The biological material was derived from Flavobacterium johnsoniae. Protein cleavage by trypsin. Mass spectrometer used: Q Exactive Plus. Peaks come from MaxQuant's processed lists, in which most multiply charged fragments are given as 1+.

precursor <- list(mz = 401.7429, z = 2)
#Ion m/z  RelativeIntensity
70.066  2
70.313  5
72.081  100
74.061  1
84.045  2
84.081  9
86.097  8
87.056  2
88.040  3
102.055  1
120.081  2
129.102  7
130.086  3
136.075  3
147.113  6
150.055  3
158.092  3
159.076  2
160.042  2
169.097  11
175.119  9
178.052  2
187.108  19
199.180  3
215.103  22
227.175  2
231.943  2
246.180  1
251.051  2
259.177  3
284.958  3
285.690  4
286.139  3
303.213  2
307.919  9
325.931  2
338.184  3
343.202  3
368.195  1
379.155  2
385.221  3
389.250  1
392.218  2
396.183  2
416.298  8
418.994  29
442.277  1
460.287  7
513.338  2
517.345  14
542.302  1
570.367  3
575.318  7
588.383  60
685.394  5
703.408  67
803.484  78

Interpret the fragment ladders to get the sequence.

The precursor ion at m/z 401.7429 carries charge 2+, so its neutral mass is 801.471 Da.

The y ladder begins at 19.018 (water plus a proton) and is read from the C-terminus:
y1 147.113: +128.095 = K
y2 303.213: +156.100 = R
y3 416.298: +113.085 = L/I
y4 517.345: +101.047 = T
y5 588.383: +71.038 = A
y6 703.408: +115.025 = D
Gap between the last y ion and the whole peptide (MH+): 99.07 = V

b series | from N-terminus | start H+ (1.007):
b2 215.103: +214.096 = a gap, perhaps D + V
b3 286.139: +71.036 = A

With a calculated mass of 801.471 Da, VDATLRK is the matched peptide. The masses do not tell L from I, so that choice is not read from the ladders.

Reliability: 99%
Fragment annotation: 72.081 [imm. V], 703.408 [y6], 588.383 [y5], 215.103 [b2], 187.108 [a2], 517.345 [y4], 84.081 [imm. K-NH3], 86.097 [imm. L/I], 416.298 [y3], 129.102 [y1-H2O], 147.113 [y1], 685.394 [y6-H2O], 285.690 [y5-H2O++], 286.139 [b3], 259.177 [y4++], 130.086 [y1-NH3], 88.040 [imm. D], 343.202 [y6-H2O++], 570.367 [y5-H2O], 303.213 [y2], 442.277 [internal ATLR], 74.061 [imm. T]